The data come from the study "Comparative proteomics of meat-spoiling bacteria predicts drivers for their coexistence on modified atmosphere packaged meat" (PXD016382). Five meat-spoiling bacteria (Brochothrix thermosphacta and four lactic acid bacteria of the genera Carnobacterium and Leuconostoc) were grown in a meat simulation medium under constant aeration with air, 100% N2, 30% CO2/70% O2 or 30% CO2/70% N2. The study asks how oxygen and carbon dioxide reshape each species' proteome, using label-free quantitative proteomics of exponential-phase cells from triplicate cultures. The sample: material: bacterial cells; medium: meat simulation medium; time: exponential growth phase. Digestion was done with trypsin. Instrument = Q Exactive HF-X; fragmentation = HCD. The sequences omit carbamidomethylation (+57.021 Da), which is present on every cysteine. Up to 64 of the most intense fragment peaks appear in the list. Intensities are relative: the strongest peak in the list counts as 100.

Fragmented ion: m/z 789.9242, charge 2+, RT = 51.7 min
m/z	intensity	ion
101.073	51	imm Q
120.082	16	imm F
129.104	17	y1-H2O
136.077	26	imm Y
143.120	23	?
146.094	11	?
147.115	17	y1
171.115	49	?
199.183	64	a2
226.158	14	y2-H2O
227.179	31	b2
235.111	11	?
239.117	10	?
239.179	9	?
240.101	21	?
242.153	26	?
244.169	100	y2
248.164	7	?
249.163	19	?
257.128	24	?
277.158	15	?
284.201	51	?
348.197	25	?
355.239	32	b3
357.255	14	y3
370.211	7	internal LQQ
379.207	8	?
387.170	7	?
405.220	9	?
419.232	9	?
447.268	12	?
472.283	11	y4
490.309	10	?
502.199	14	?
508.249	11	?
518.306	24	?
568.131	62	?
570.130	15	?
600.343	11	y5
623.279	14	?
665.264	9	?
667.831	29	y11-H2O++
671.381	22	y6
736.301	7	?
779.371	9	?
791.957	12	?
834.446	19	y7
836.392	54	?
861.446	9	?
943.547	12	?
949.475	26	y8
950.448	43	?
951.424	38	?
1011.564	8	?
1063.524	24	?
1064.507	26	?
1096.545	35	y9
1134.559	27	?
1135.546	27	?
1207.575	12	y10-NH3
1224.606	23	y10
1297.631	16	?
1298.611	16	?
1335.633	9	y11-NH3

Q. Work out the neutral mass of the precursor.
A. Take the m/z, subtract 1.00728, multiply what remains by 2, and you get 1577.834 Da.

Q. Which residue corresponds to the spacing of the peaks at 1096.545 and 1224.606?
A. That is a gap of 128.061, so it matches glutamine (Q) (residue mass 128.059).

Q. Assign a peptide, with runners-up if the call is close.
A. LLQQFDYAQDIPK 0.99

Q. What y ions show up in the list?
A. y1, y2, y3, y4, y5, y6, y7, y8, y9 and y10.